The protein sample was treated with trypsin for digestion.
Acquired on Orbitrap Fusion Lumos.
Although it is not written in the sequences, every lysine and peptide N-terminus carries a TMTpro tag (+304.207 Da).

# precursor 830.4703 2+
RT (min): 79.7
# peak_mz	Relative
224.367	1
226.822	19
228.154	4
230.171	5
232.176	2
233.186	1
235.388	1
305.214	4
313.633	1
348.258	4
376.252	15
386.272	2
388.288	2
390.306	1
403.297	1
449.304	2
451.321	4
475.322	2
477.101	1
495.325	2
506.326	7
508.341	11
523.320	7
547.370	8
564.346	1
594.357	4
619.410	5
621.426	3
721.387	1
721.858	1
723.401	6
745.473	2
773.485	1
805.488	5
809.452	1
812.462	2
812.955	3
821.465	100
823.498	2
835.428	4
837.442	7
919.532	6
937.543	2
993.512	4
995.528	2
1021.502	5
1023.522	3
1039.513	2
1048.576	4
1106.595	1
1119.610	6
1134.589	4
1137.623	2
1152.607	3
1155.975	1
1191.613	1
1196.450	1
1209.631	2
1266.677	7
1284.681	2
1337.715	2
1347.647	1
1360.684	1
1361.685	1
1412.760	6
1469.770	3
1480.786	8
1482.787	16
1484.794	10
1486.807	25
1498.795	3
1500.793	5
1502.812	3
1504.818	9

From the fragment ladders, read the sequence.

From precursor m/z 830.4703 and charge 2+, the neutral mass comes to 1658.926 Da.

Here is the y series, read from the C-terminus and starting from water plus a proton (19.018):
y1 451.321: +432.303 = K(+304.21)
y2 508.341: +57.020 = G
y3 621.426: +113.085 = L/I
y ion 823.498: +202.072 = a gap that could be A + M, or C + V, or D + S
y ion 937.543: +114.045 = N
y ion 1137.623: +200.080 = a gap that could be A + E, or C + P
y ion 1284.681: +147.058 = F
Last y ion to whole peptide (MH+): 375.25 = A with the terminal +304.21

b series from the N-terminal end, starting value H+ (1.007):
b1 376.252: +375.245 = A with the terminal +304.21
b2 523.320: +147.068 = F
b3 594.357: +71.037 = A
b4 723.401: +129.044 = E
b5 837.442: +114.041 = N
b ion 1039.513: +202.071 = a gap that could be A + M, or C + V, or D + S
b ion 1152.607: +113.094 = L/I
b ion 1209.631: +57.024 = G
Remainder from the last b ion to MH+ minus water: 432.29 = K(+304.21)

Combined: AFAEN<gap 202.071>LGK. These steps give only the mass of each gap. Any L could be I.

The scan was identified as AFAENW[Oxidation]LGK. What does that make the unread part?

202.071: W[Oxidation], 202.074 by calculation
The whole peptide comes to 1658.928 Da, against 1658.926 measured.

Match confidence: highly likely, 90%
Fragment assignments:
451.32: y1
508.34: y2
621.43: y3
823.50: y4
937.54: y5
1137.62: y7
1284.68: y8
376.25: b1
523.32: b2
594.36: b3
723.40: b4
837.44: b5
1039.51: b6
1152.61: b7
1209.63: b8
805.49: y4-H2O
1048.58: y6-H2O
1119.61: y7-H2O
1266.68: y8-H2O
1021.50: b6-H2O
1134.59: b7-H2O
1191.61: b8-H2O
348.26: a1
495.33: a2
809.45: a5
821.47: prec-H2O++
305.21: whole tag